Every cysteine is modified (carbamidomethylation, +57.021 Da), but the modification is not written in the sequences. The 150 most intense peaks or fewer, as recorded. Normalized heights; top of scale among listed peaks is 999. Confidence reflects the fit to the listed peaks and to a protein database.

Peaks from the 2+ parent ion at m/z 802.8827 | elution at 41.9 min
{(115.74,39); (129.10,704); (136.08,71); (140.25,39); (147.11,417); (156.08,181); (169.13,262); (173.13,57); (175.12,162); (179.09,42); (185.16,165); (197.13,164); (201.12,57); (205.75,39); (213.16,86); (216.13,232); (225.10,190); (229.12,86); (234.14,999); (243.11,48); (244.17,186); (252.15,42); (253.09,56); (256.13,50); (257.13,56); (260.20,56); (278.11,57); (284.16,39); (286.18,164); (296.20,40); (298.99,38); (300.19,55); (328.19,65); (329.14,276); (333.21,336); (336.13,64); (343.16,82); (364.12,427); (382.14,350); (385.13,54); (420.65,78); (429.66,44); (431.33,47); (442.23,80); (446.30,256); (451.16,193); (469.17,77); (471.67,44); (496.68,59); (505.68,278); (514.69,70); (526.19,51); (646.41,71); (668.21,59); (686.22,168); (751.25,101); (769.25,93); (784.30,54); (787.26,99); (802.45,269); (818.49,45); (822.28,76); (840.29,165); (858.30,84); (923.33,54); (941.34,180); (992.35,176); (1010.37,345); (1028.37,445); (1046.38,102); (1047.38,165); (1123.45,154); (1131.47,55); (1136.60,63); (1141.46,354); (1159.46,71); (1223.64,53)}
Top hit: EDHSGCTATSILVSK 0.99
Mods: only the fixed ones
Cleavages seen: 12 of 14
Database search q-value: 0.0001
From protein: Protein phosphatase 2C homolog 2 (PTC2, P39966)
Position in protein: 115-129
Organism: Saccharomyces cerevisiae
Measured neutral mass: 1603.751 Da
Fragment matches:
234.14	y2
129.10	y1-H2O
1028.37	b10-H2O
364.12	b3-H2O
147.11	y1
1141.46	b11-H2O
382.14	b3
333.21	y3
446.30	y4
216.13	y2-H2O
451.16	b4-H2O
225.10	int(HS)
941.34	b9-H2O
686.22	b6
185.16	int(LV-CO)
840.29	b8-H2O
1046.38	b10
787.26	b7
769.25	b7-H2O
213.16	int(LV)
858.30	b8
420.65	b8-H2O 2+
469.17	b4
1159.46	b11
646.41	y6
514.69	b10-H2O 2+
1136.60	y11
668.21	b6-H2O
201.12	int(SI)
173.13	int(SI-CO)
253.09	int(DH)
300.19	int(LVS)
1131.47	a11
385.13	b7-H2O 2+
1223.64	y12
526.19	b5
818.49	y8
429.66	b8 2+

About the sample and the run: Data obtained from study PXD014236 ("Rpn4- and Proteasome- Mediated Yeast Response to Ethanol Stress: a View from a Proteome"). Derived from Saccharomyces cerevisiae. Conditions of this sample: medium: YPD. Proteins were cut into peptides with trypsin. Which instrument? Q Exactive HF.